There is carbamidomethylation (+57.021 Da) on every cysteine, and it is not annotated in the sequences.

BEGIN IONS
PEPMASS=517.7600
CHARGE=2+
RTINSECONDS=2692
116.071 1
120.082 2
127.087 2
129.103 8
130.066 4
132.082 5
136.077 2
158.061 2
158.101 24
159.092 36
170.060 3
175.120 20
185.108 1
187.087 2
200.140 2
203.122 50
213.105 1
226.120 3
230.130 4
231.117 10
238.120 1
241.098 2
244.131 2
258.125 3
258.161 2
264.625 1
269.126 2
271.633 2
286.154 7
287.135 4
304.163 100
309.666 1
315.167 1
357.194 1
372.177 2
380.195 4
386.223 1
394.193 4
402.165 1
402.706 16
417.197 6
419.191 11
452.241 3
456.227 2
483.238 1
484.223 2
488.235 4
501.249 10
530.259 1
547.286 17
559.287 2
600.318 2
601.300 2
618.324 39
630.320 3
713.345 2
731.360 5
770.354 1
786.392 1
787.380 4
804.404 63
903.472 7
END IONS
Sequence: MVWAKDER, probability 0.99
PTMs: none; Molecular formula: C45H71N13O13S; Monoisotopic mass: 1033.5015 Da; Mass error: +3.8 ppm; Matched intensity: 84%; Cleavages seen: 7 of 7; Observed mass: 1033.505 Da; Stretches of unproven order: none
Assignments:
m/z 175.12: y1+ +R
m/z 304.16: y2+ +E
m/z 419.19: y3+ +D
m/z 547.29: y4+ +K
m/z 618.32: y5+ +A
m/z 309.67: y5++
m/z 804.40: y6+ +W
m/z 402.71: y6++
m/z 903.47: y7+ +V
m/z 452.24: y7++
m/z 231.12: b2+ +MV
m/z 417.20: b3+ +W
m/z 488.24: b4+ +A
m/z 731.36: b6+ +KD
m/z 286.15: y2-H2O+
m/z 287.14: y2-NH3+
m/z 402.17: y3-NH3+
m/z 530.26: y4-NH3+
m/z 600.32: y5-H2O+
m/z 601.30: y5-NH3+
m/z 786.39: y6-H2O+
m/z 787.38: y6-NH3+
m/z 394.19: y6-NH3++
m/z 213.11: b2-H2O+
m/z 713.35: b6-H2O+
m/z 203.12: a2+
m/z 200.14: int. AK
m/z 230.13: int. WA-CO
m/z 244.13: int. KD
m/z 258.13: int. WA
m/z 315.17: int. AKD
m/z 357.19: int. VWA
m/z 386.22: int. WAK
m/z 501.25: int. WAKD
m/z 159.09: immonium W

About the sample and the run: The sample analysed here came from Homo sapiens. Frag. method: HCD.